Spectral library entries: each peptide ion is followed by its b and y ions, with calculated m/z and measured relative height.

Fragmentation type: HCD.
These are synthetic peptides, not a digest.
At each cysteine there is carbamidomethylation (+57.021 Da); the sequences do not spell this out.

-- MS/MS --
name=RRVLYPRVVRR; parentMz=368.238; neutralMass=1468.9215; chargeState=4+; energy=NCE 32
m/z (Th) | Abundance | ion
157.108 | 0.24 | b2^2
175.119 | 1.00 | y1
263.185 | 0.07 | b4^2
314.531 | 0.17 | b7^3
331.220 | 0.07 | y2
344.716 | 0.21 | b5^2
386.580 | 0.07 | y9^3
391.759 | 0.06 | y6^2
432.611 | 0.23 | b10^3
438.614 | 0.19 | y10^3
471.293 | 0.15 | b7^2
529.833 | 0.06 | y8^2
570.362 | 0.07 | b9^2
579.367 | 0.09 | y9^2

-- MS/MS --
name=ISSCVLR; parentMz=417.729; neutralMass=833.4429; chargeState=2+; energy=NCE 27
m/z (Th) | Abundance | ion
175.119 | 0.05 | y1
201.123 | 0.14 | b2
274.155 | 0.02 | y4^2
288.203 | 0.04 | y2
317.671 | 0.04 | y5^2
361.187 | 0.01 | y6^2
387.271 | 0.08 | y3
448.186 | 0.01 | b4
547.302 | 0.10 | y4
634.334 | 0.67 | y5
721.366 | 1.00 | y6

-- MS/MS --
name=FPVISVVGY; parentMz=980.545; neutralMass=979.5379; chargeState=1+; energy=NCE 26
m/z (Th) | Abundance | ion
182.081 | 0.01 | y1
239.103 | 0.01 | y2
338.171 | 0.09 | y3
344.197 | 0.42 | b3
437.239 | 0.02 | y4
457.281 | 0.58 | b4
524.271 | 0.07 | y5
544.313 | 0.41 | b5
637.356 | 0.16 | y6
643.381 | 0.98 | b6
736.424 | 0.01 | y7
742.450 | 1.00 | b7
799.471 | 0.34 | b8
833.477 | 0.05 | y8

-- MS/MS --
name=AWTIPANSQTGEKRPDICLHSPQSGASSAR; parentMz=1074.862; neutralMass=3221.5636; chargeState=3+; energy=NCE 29
m/z (Th) | Abundance | ion
258.124 | 0.42 | b2
359.171 | 1.00 | b3
472.255 | 0.07 | b4
735.860 | 0.05 | y14^2
860.422 | 0.21 | y9
919.950 | 0.04 | y17^2
947.454 | 0.16 | y10
1070.526 | 0.08 | b10
1084.513 | 0.07 | y11
1127.548 | 0.06 | b11
1127.553 | 0.06 | y21^2
1327.639 | 0.07 | y25^2
1376.165 | 0.99 | y26^2
1470.712 | 0.08 | y14
1483.231 | 0.10 | y28^2

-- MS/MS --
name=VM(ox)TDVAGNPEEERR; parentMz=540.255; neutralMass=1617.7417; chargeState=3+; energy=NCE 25
m/z (Th) | Abundance | ion
166.114 | 0.02 | y2^2
175.119 | 0.01 | y1
230.635 | 0.01 | y3^2
247.111 | 0.20 | b2
295.156 | 0.01 | y4^2
331.220 | 0.01 | y2
348.159 | 0.03 | b3
408.204 | 0.01 | y6^2
460.263 | 0.01 | y3
463.186 | 0.02 | b4
465.225 | 0.01 | y7^2
493.736 | 0.05 | y8^2
529.255 | 0.15 | y9^2
562.254 | 0.01 | b5
578.789 | 0.15 | y10^2
589.305 | 0.01 | y4
633.291 | 0.01 | b6
636.302 | 0.17 | y11^2
686.826 | 1.00 | y12^2
690.313 | 0.01 | b7
718.348 | 0.01 | y5
760.344 | 0.12 | y13^2
804.356 | 0.01 | b8
815.401 | 0.01 | y6
1288.536 | 0.01 | b12